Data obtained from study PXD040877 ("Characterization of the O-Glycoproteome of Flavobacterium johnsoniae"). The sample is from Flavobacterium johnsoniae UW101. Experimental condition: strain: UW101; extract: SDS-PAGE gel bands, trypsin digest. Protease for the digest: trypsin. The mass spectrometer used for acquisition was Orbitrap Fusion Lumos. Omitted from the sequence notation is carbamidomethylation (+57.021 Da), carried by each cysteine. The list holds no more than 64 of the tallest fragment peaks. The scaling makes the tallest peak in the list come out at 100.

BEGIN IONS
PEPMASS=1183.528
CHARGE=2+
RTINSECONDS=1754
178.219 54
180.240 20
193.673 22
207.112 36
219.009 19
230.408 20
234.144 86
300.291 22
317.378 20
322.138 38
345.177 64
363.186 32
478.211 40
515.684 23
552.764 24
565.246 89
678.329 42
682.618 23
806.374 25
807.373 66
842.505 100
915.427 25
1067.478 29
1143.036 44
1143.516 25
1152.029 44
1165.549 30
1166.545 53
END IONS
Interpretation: AYSLENQHQNNM(ox)IELSDESK
Estimated probability: 90%
PTMs: oxidation on M12; Chemical formula: C97H152N28O39S; Theoretical neutral mass: 2365.0492 Da; Matched intensity: 49%; Cleavages seen: 9 of 19; Protein match: ABC transporter related (Fjoh_2200, A5FHT7); Protein positions: 225-244; Organism: Flavobacterium johnsoniae
What each peak is:
mz,ion
207.112,a2
234.144,y2
322.138,b3
345.177,y3-H2O
363.186,y3
478.211,y4
565.246,y5
678.329,y6
806.374,b7
807.373,y7
1067.478,y9